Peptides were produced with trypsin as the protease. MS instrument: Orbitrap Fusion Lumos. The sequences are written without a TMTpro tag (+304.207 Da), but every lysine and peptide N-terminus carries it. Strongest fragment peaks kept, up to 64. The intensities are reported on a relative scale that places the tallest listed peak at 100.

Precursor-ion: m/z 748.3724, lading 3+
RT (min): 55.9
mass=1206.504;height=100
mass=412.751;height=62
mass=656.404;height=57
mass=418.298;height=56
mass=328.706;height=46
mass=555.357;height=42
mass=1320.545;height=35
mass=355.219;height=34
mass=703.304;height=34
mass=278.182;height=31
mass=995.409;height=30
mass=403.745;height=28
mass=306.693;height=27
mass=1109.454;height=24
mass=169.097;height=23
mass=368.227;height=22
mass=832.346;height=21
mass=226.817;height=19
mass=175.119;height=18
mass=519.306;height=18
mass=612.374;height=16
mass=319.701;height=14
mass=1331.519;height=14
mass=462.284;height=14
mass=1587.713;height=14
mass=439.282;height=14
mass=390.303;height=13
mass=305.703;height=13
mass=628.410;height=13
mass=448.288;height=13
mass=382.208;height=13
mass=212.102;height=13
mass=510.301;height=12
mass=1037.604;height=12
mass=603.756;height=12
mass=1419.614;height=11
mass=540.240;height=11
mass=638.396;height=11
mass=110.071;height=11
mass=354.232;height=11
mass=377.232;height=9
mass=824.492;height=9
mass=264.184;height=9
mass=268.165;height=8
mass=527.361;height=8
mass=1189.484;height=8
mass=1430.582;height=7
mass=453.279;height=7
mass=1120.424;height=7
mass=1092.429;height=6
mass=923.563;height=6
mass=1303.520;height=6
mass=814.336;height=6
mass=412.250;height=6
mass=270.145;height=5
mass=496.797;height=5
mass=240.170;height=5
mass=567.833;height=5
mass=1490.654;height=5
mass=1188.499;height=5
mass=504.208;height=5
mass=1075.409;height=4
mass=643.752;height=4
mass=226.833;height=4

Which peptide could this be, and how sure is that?
1) IHTPAVNPNYEYYSDR: high

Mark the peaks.
y9 1206.504, b5++ 412.751, b3 656.404, b1 418.298, b3++ 328.706, b2 555.357, y10 1320.545, y5 703.304, b2++ 278.182, y7 995.409, b5-H2O++ 403.745, y8 1109.454, int. PA 169.097, b4-H2O++ 368.227, y6 832.346, y1 175.119, b7++ 519.306, b3-H2O++ 319.701, b6++ 462.284, y13 1587.713, a1 390.303, a3 628.410, int. PAVN 382.208, int. NP 212.102, b7-H2O++ 510.301, b7 1037.604, y9++ 603.756, y11 1419.614, y4 540.240, b3-H2O 638.396, H immonium 110.071, b4++ 377.232, b5 824.492, int. PAV 268.165, a2 527.361, y9-NH3 1189.484, b6-H2O++ 453.279, y8-NH3 1092.429, b6 923.563, y10-NH3 1303.520, y6-H2O 814.336, int. TPA 270.145, b8++ 567.833, y12 1490.654, y9-H2O 1188.499, int. PNYE 504.208

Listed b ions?
b1, b2, b3, b4, b5, b6, b7 and b8.

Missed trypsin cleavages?
No.

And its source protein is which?
Ig-like domain-containing protein (Bd0479, Q6MQI7), residues 299 to 314.